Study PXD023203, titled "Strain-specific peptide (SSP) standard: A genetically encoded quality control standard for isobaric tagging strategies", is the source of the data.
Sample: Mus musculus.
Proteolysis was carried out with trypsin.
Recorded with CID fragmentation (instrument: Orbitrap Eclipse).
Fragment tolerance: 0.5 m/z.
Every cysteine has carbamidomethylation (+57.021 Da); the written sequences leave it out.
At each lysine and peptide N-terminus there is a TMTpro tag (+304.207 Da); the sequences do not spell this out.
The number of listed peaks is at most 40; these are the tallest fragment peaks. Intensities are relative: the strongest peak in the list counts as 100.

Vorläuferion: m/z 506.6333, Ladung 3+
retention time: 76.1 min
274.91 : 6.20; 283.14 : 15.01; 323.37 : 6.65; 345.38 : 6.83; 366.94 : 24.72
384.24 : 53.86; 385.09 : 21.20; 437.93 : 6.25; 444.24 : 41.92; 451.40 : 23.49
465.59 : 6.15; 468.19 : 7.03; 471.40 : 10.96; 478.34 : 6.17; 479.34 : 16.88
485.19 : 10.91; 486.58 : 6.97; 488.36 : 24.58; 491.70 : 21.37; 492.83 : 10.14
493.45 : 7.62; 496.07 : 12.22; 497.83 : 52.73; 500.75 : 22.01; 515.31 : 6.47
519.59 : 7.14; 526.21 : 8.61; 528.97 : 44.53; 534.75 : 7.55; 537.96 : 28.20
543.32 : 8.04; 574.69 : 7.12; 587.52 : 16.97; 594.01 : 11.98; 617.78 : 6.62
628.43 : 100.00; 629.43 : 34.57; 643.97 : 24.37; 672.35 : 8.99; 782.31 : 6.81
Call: TLPEETVVIGR (0.99)
Precursor error: -0.3 ppm; Share of listed intensity explained: 30%; Bond coverage: 6 of 10; Protein match: F-box only protein 6 (Fbxo6, Q9QZN4)
Annotation:
  528.97 b7-H2O++
  444.24 y4
  537.96 b7++
  488.36 b6++
  643.97 b9++
  587.52 b8++
  479.34 b6-H2O++
  672.35 b10++
  543.32 y5
  345.38 y3
  437.93 b5++